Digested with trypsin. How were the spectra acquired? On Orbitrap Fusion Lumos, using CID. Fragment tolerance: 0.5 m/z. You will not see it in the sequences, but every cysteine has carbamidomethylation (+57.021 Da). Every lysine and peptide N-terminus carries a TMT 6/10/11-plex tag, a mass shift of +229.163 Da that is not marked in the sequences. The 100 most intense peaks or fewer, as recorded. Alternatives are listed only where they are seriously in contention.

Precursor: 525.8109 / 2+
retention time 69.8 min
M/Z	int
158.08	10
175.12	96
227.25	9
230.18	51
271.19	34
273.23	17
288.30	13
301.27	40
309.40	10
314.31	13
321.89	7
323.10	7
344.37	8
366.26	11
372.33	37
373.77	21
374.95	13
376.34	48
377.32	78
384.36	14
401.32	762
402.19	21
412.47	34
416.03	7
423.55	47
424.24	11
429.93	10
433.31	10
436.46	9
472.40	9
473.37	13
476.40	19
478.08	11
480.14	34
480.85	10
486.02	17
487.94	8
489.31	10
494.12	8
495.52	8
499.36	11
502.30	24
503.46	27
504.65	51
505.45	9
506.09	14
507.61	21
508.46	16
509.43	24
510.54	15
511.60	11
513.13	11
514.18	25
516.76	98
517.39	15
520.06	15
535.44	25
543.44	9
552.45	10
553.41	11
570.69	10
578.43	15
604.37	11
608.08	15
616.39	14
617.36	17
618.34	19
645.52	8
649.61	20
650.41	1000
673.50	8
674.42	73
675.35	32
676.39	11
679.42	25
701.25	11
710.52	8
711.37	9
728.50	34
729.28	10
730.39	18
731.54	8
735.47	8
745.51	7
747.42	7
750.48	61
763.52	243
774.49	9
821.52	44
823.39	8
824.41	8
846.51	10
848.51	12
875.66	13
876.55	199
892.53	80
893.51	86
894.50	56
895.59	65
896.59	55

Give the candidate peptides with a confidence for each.
AAYDILR, probability 99%

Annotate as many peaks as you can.
mz,ion
175.12,y1
401.32,y3
679.42,y5
750.48,y6
301.27,b1
372.33,b2
535.44,b3
650.41,b4
763.52,b5
876.55,b6
271.19,y2-NH3
516.76,precursor-H2O^2
402.19,y3+i

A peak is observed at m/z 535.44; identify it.
m/z 535.44 = b3; the first 3 residues (AAY), charge 1+.

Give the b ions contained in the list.
b1, b2, b3, b4, b5 and b6.